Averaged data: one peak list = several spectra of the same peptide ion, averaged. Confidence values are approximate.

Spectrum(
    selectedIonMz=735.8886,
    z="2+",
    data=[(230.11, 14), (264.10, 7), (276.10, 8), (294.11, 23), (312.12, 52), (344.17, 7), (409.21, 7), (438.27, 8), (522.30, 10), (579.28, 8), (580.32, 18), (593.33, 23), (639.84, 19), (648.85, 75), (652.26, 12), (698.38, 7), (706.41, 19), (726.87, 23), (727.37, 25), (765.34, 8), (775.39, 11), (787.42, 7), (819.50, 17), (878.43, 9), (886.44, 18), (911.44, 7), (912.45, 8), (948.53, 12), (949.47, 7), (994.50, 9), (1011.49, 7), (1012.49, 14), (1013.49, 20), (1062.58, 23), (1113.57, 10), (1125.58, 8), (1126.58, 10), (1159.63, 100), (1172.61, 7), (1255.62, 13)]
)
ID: SSHPNELIALFSR
Confidence in the match: 99%
Mods: none; Elemental formula: C65H103N19O20; Theoretical neutral mass: 1469.7627 Da; Matched intensity: 53%; Source protein: Sucrose synthase 1 (SH-1, P04712); Taxon: Zea mays; Stretches of unproven order: S1-H3, P4-N5, F11-R13
Peak assignments:
m/z 409.21: y3
m/z 522.30: y4
m/z 593.33: y5
m/z 706.41: y6
m/z 819.50: y7
m/z 948.53: y8
m/z 1159.63: y10
m/z 580.32: y10++
m/z 312.12: b3
m/z 652.26: b6
m/z 765.34: b7
m/z 878.43: b8
m/z 949.47: b9
m/z 294.11: b3-H2O
m/z 726.87: p-H2O++
m/z 727.37: p-NH3++

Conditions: The sample was obtained from Zea mays. Fragmentation type: CID.